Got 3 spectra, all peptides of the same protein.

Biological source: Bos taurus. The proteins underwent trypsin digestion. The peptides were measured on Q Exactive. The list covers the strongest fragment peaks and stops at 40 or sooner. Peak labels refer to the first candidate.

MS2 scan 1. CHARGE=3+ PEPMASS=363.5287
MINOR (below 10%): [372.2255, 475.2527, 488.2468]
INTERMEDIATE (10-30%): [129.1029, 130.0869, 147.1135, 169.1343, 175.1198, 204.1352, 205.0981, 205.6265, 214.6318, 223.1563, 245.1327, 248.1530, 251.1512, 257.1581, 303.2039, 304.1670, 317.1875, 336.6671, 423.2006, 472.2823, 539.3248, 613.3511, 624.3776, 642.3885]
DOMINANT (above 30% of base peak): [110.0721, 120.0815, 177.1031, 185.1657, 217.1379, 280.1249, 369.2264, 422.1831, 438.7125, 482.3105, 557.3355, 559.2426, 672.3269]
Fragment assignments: 175.1198 y1 +R, 422.1831 y3 +SC[+57.0215], 559.2426 y4 +H, 280.1249 y4^2+, 672.3269 y5 +I, 336.6671 y5^2+, 438.7125 y7^2+ +GF, 488.2468 y8^2+ +V, 185.1657 a2, 177.1031 internal GF-CO, 205.0981 internal GF, 223.1563 internal IH-CO, 251.1512 internal IH, 304.1670 internal VGF, 110.0721 immonium H, 120.0815 immonium F
Peptide call: LVGFIHSC[+57.0215]R
Estimated probability: 99%

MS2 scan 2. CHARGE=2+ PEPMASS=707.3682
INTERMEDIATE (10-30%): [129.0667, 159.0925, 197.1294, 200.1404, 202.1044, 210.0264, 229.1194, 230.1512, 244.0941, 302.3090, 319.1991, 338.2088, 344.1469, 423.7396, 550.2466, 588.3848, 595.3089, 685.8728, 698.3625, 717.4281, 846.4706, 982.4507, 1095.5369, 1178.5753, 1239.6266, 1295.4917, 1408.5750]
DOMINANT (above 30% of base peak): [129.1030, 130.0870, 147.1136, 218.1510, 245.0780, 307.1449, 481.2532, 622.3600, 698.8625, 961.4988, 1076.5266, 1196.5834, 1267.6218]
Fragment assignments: 147.1136 y1 +K, 218.1510 y2 +A, 319.1991 y3 +T, 588.3848 y5 +RL, 717.4281 y6 +E, 846.4706 y7 +E, 423.7396 y7^2+, 961.4988 y8 +D, 481.2532 y8^2+, 1076.5266 y9 +D, 595.3089 y10^2+ +L, 338.2088 b3 +[-17.0265]-QLL, 982.4507 b8, 1095.5369 b9 +L, 1196.5834 b10 +T, 1267.6218 b11 +A, 129.1030 y1-H2O, 130.0870 y1-NH3, 200.1404 y2-H2O, 1178.5753 b10-H2O, 197.1294 a2, 1239.6266 a11, 698.3625 prec-H2O^2+, 229.1194 internal LD, 245.0780 internal DE, 344.1469 internal LDD
Peptide call: [-17.0265]-QLLDDEERLTAK
Estimated probability: 99%

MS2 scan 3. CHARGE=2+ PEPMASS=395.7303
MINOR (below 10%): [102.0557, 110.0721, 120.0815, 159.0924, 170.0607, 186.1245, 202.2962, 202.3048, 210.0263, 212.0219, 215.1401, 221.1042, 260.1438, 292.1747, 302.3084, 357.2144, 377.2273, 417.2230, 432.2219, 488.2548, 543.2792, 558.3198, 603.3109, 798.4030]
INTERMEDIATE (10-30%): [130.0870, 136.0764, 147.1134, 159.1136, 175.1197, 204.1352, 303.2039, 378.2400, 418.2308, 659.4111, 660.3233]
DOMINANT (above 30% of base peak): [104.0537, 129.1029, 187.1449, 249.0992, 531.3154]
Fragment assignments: 147.1134 y1 +K, 204.1352 y2 +G, 303.2039 y3 +V, 418.2308 y4 +D, 531.3154 y5 +L, 659.4111 y6 +K, 260.1438 b2 +MK, 488.2548 b4 +LD, 129.1029 y1-H2O, 130.0870 y1-NH3, 186.1245 y2-H2O, 357.2144 internal KLD, 104.0537 immonium M
Peptide call: MKLDVGK
Estimated probability: 99%

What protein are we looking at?
Extended synaptotagmin-1 (ESYT1, A0AAF6DMB5).

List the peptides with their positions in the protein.
QLLDDEERLTAK (111-122), MKLDVGK (420-426), LVGFIHSCR (1000-1008).

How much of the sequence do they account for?
They cover 28 of 1116 residues (3%).